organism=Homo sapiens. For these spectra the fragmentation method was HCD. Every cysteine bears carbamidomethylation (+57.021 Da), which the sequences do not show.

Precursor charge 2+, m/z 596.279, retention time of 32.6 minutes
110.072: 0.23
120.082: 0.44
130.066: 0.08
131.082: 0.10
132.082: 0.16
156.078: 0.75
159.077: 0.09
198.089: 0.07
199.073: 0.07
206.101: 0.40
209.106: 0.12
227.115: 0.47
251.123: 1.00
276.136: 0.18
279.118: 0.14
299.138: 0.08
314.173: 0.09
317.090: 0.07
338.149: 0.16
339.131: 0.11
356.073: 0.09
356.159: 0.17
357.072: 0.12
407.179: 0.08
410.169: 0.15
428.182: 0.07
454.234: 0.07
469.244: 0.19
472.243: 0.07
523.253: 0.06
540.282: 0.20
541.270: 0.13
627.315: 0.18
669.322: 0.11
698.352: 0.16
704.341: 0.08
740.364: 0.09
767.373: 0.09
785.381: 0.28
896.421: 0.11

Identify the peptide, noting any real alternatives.
MFQSASALEAH - secure

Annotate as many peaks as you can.
H immonium = 110.072; F immonium = 120.082; internal SA-CO = 131.082; y1+ = 156.078; internal SA = 159.077; y2-H2O+ = 209.106; y2+ = 227.115; a2+ = 251.123; internal FQ = 276.136; b2+ = 279.118; internal ALE = 314.173; y3-H2O+ = 338.149; y3+ = 356.159; b3+ = 407.179; y4+ = 469.244; y5+ = 540.282; y6+ = 627.315; y7+ = 698.352; y8-H2O+ = 767.373; y8+ = 785.381; y9-NH3+ = 896.421

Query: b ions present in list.
b2 and b3.